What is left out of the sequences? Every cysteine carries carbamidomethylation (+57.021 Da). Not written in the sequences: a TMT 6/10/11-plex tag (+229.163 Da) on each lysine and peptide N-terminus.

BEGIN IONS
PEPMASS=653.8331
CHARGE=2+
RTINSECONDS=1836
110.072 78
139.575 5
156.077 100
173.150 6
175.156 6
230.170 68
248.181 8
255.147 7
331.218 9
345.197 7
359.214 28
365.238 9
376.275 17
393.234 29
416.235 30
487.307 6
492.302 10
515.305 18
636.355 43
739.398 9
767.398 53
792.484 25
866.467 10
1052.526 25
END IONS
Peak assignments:
| m/z | ion |
|---|---|
| 110.072 | Imm-H |
| 156.077 | y1 |
| 230.170 | cleaved tag |
| 255.147 | y2 |
| 365.238 | a1 |
| 393.234 | b1 |
| 492.302 | b2 |
| 636.355 | b4 |
| 739.398 | a5 |
| 767.398 | b5 |
| 866.467 | b6 |
| 1052.526 | b8 |
Best candidate: YVGSMVADVH
Assignment confidence: 0.99
Mods: only the fixed ones | Calculated mass: 1305.6590 Da | Precursor mass error: -5.6 ppm | Bond coverage: 7 of 9 | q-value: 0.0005 | Residues whose order the peaks leave open: G3-S4, A7-D8

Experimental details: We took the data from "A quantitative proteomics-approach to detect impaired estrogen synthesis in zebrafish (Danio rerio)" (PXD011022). The sample was obtained from Danio rerio. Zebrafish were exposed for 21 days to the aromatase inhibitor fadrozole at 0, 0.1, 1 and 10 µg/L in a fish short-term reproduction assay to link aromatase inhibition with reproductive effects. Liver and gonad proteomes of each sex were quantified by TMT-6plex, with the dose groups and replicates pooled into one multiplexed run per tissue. Sample conditions: material: liver; time: 21 days exposure. Digestion protease: trypsin. Mass spectrometer: Q Exactive.